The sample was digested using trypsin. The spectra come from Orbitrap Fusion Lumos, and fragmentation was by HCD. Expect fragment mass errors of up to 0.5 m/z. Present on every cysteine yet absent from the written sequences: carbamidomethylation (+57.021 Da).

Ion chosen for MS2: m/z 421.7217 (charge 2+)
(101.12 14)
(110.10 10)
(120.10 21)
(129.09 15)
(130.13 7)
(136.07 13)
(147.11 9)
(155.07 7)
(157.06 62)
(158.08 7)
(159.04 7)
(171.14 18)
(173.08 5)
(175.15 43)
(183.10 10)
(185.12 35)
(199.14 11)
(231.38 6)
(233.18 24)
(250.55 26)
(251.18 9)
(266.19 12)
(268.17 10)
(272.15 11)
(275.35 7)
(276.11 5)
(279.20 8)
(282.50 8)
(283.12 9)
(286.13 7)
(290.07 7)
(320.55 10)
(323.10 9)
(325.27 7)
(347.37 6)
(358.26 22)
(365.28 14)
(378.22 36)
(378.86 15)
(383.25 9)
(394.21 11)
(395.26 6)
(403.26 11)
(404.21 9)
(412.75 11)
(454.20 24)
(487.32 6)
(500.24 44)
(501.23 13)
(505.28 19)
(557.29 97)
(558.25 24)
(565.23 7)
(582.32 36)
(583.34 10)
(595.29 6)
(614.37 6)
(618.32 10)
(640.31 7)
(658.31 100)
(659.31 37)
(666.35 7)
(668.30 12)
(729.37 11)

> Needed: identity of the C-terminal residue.
Arginine [R].

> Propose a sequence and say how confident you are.
SPTGPLDR
Confidence: high

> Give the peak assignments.
658.31 [y6]; 557.29 [y5]; 157.06 [a2]; 500.24 [y4]; 175.15 [y1]; 659.31 [y6 isotope]; 378.22 [y7++]; 185.12 [b2]; 558.25 [y5 isotope]; 501.23 [y4 isotope]; 668.30 [b7]; 272.15 [y2-H2O]; 412.75 [parent-H2O++]; 403.26 [y3]; 268.17 [b3-H2O]; 279.20 [y5++]; 290.07 [y2]; 286.13 [b3]; 325.27 [b4-H2O]

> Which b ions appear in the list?
b2, b3 and b7.

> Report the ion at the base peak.
The signal at m/z 658.31 corresponds to y6, namely the last 6 residues (TGPLDR), charge 1+.